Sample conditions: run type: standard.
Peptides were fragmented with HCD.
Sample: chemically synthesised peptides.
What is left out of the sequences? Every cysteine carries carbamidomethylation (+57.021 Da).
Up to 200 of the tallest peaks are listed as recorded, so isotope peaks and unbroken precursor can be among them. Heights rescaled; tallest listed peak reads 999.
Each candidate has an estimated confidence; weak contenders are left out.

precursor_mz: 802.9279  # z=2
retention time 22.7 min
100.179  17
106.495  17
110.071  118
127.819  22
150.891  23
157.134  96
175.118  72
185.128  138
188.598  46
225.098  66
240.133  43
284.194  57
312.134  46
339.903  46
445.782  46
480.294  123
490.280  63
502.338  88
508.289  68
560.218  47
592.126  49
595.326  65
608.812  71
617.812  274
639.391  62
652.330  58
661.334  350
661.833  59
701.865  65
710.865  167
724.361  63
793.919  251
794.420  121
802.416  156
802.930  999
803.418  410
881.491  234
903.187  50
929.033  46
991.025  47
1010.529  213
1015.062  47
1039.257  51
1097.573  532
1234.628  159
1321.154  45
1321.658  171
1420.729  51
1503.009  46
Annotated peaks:
precursor++ 802.930
y10 1097.573
y12++ 661.334
y11++ 617.812
precursor-H2O++ 793.919
y8 881.491
y9 1010.529
y12 1321.658
y13++ 710.865
y11 1234.628
b2 185.128
a5 480.294
precursor-H2O++ M+1 794.420
immonium H 110.071
a2 157.134
y4 502.338
y1 175.118
y11-H2O++ 608.812
b5 508.289
int SH 225.098
b6 595.326
y13-H2O++ 701.865
b7 724.361
b5-H2O 490.280
y5 639.391
y12++ M+1 661.833
y12-H2O++ 652.330
b3 284.194
y13 1420.729
Proposed sequence: ALVSHSEGANHTLLR (confidence 99%)
Mods: none | Formula: C68H113N23O22 | Share of listed intensity explained: 79% | Bonds covered: 9 of 14 | Precursor neutral mass: 1603.841 Da